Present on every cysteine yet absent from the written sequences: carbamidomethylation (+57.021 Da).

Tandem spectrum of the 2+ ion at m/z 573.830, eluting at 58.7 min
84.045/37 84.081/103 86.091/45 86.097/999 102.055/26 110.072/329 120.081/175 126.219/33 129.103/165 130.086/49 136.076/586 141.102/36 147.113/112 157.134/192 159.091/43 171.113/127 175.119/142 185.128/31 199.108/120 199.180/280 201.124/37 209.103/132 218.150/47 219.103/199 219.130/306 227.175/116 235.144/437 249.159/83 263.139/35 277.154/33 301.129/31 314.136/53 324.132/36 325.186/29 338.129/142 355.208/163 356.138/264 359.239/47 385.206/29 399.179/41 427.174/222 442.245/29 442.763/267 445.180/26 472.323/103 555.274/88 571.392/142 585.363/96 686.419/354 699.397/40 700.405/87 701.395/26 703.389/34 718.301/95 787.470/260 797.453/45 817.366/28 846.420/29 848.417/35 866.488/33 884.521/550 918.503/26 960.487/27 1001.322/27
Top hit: VYPTDVLAIR
Est. probability: 0.99
Formula: C53H87N13O15
Intensity explained: 52%
Bonds covered: 7 of 9
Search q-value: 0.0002
Precursor neutral mass: 1145.645 Da
Matched peaks:
immonium L/I	86.10
immonium Y	136.08
internal LA-CO	157.13
internal PT-CO	171.11
y_1	175.12
internal LA	185.13
internal PT	199.11
a_2	235.14
b_2	263.14
internal PTD	314.14
y_3	359.24
y_8++	442.76
y_4	472.32
y_5	571.39
y_6	686.42
y_7	787.47
y_8	884.52

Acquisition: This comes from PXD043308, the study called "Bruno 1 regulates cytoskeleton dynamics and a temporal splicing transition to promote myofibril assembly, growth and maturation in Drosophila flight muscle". Taxon: Drosophila melanogaster. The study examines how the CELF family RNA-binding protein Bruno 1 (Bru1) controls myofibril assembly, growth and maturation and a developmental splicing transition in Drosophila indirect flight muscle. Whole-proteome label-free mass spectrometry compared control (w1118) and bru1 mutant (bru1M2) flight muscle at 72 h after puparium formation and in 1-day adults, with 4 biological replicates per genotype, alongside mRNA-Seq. Conditions of this sample: material: flight muscle. The sample was digested using trypsin. Spectra were recorded on Q Exactive HF using HCD fragmentation.